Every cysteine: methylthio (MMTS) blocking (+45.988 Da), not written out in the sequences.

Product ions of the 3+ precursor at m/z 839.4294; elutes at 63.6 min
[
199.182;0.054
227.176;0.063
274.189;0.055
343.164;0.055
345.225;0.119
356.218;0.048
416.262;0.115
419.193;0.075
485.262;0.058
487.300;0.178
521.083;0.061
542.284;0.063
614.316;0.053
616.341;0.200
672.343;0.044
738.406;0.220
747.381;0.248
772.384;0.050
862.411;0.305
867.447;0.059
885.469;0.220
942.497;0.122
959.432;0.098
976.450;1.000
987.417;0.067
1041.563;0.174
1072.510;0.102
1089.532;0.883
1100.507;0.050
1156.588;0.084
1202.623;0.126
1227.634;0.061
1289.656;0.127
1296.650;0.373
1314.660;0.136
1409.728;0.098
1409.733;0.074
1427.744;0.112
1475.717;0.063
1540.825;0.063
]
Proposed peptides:
1) IIEEGPVFGVDASIINDMEAAAVR 0.99
Elemental formula: C110H178N28O37S
Calculated mass: 2515.2628 Da
Error: +1.4 ppm
Matched intensity: 93%
Bonds covered: 20 of 23
Neutral mass: 2515.266 Da
Stretches of unproven order: P6-V7, V23-R24
Fragment annotation:
mz,ion
199.182,a2
227.176,b2
274.189,y2
343.164,int IND
345.225,y3
356.218,b3
416.262,y4
419.193,int FGVD
485.262,b4
487.300,y5
542.284,b5
616.341,y6
672.343,y13-NH3++
738.406,b7
747.381,y7
862.411,y8
885.469,b8
942.497,b9
959.432,y9-NH3
976.450,y9
1041.563,b10
1072.510,y10-NH3
1089.532,y10
1156.588,b11
1202.623,y11
1227.634,b12
1289.656,y12
1296.650,b13-H2O
1314.660,b13
1409.733,b14-H2O
1427.744,b14
1475.717,y14
1540.825,b15

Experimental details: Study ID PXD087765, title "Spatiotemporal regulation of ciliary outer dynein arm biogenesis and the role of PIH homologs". The sample was prepared from Trypanosoma brucei. The study examines how PIH proteins, acting as cytoplasmic assembly factors, contribute to outer dynein arm assembly in Trypanosoma brucei. Proximity labelling (BioID) of four PIH proteins was performed, and cytosolic outer dynein arm complexes were pulled down via YFP-tagged intermediate chain IC1 from wild-type and PIH1D1 RNAi-depleted cells (72 h induction) to identify interactors. Recorded for this sample: genotype: PIH1D1 RNAi knockdown. enzyme=trypsin. Data were collected on TripleTOF 5600.